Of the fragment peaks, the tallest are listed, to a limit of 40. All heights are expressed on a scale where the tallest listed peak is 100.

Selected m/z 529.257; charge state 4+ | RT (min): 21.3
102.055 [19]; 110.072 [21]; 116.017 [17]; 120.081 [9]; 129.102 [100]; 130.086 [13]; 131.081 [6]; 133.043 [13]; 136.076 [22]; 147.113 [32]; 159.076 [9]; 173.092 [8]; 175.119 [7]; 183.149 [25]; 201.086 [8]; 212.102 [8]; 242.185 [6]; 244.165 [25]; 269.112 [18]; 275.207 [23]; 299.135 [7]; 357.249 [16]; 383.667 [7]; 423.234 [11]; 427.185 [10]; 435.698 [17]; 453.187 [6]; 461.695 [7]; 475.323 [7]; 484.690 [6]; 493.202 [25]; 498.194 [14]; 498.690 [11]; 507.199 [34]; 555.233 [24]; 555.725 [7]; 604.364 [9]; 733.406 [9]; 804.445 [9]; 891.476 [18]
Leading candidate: KC[+57.0215]EHPNSC[+57.0215]PLSAEESIKK
Reliability: 99%
Bonds covered: 12 of 17; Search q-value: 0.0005; Species: Equus caballus; Observed mass: 2112.999 Da; Order not shown by the fragments: K1-H4, P5-N6, S15-I16
Fragment matches:
y1	147.113
y2	275.207
y4	475.323
y5	604.364
y6	733.406
y7	804.445
y8	891.476
b4	555.233
b6 2+	383.667
b7 2+	427.185
b8 2+	507.199
b9 2+	555.725
y1-H2O	129.102
y1-NH3	130.086
b4-H2O 2+	269.112
b8-H2O 2+	498.194
b8-NH3 2+	498.690
internal SA-CO	131.081
internal SA	159.076
internal AE-CO	173.092
internal AE	201.086
internal PN	212.102
internal IK	242.185
internal PNS	299.135
imm(E)	102.055
imm(H)	110.072
imm(C(cam))	133.043

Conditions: Organism of origin: Equus caballus. Conditions of this sample: material: synovial fluid; extract: ProteoMiner depleted. The digesting enzyme was trypsin. Acquisition was done on Q Exactive.